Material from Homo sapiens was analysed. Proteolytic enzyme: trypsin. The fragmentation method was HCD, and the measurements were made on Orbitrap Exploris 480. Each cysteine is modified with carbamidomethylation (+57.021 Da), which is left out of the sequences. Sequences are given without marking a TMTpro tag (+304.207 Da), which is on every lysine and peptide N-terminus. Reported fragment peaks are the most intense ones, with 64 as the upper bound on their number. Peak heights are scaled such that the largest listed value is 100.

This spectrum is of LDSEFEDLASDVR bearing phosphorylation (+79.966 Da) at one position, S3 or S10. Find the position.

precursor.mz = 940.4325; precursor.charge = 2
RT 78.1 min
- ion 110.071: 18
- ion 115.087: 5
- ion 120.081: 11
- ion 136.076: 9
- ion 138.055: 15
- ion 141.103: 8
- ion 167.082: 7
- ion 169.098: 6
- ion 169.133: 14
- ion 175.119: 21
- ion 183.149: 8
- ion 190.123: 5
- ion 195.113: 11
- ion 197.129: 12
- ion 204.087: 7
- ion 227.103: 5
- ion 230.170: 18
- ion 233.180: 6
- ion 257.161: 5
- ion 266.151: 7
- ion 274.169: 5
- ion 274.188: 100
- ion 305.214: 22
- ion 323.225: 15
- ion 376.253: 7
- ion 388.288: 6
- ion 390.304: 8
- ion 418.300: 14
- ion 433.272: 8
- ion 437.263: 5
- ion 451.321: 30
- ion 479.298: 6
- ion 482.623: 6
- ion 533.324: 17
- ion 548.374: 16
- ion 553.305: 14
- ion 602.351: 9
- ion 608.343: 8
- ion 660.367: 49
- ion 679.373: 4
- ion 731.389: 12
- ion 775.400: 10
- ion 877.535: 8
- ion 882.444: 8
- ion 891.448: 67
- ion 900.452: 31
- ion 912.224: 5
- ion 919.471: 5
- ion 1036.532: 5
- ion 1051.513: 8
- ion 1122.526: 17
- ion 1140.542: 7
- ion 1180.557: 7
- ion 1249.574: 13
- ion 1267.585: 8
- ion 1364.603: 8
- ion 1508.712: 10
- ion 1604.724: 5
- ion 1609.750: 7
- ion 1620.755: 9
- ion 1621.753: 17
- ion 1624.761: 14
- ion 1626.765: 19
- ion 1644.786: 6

The signal assigned to y(6) at 660.367, y(7) at 775.400 and y(9) at 1051.513 is compatible with S3 and not with S10. Site = S3; peptide = LDS(+79.97)EFEDLASDVR.

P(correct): 0.99
Marked peaks: imm. F = 120.081, y(1) = 175.119, y(2)-NH3 = 257.161, y(2) = 274.188, whole tag = 305.214, a(1) = 390.304, b(1) = 418.300, b(2) = 533.324, b(3)-H3PO4 = 602.351, y(6) = 660.367, b(4)-H3PO4 = 731.389, y(7) = 775.400, prec-H3PO4 2+ = 891.448, y(9) = 1051.513, b(7)-H3PO4 = 1122.526, y(10) = 1180.557, y(11)-H3PO4 = 1249.574, y(12)-H3PO4 = 1364.603, b(11)-H3PO4 = 1508.712